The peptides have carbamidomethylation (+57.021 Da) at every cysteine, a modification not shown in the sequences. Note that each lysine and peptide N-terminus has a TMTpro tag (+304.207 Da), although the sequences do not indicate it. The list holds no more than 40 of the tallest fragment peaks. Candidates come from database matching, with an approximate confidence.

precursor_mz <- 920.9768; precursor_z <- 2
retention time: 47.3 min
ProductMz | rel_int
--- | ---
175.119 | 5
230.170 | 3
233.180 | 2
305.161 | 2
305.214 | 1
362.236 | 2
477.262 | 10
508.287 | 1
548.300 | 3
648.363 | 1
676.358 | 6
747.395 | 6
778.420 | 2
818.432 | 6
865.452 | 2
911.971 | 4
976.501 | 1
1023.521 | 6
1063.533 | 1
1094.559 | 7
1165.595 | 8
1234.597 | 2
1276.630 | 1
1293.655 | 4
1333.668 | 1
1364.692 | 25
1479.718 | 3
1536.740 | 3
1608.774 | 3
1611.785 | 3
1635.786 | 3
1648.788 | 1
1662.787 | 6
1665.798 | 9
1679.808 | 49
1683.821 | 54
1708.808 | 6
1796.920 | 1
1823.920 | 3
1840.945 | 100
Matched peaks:
175.119: y1
305.161: y2-NH3
305.214: tag ion
362.236: b1
477.262: b2
508.287: y4
548.300: b3
648.363: a4
676.358: b4
747.395: b5
778.420: y8
818.432: b6
865.452: y9
911.971: prec-H2O^2
976.501: b8
1023.521: y11
1063.533: b9
1094.559: y12
1165.595: y13
1234.597: b12
1276.630: y14-NH3
1293.655: y14
1333.668: b13
1364.692: y15
1479.718: y16
1840.945: prec
Proposed peptide: GDAQAATGSGGGVSVFR
How sure: almost certain, 99%
Modified residues: only the fixed ones
Chemical formula: C71[13C]7H126N22[15N]2O27
Calculated mass: 1839.9400 Da
Matched intensity: 59%
Bonds covered: 11 of 16
Source protein: Kelch repeat and BTB domain containing 11 (Kbtbd11, D4A5J1)
Protein positions: 518-534
Observed mass: 1839.939 Da
Order not fixed by the main ion series: T7-G8, S14-F16

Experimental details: Sample: Rattus norvegicus. Experimental condition: material: hippocampus; time: aged (70 weeks old at start); tmt mix: ethanol gavage and water gavage rats; fraction: 20. The proteins had been digested by trypsin. The data come from Q Exactive HF.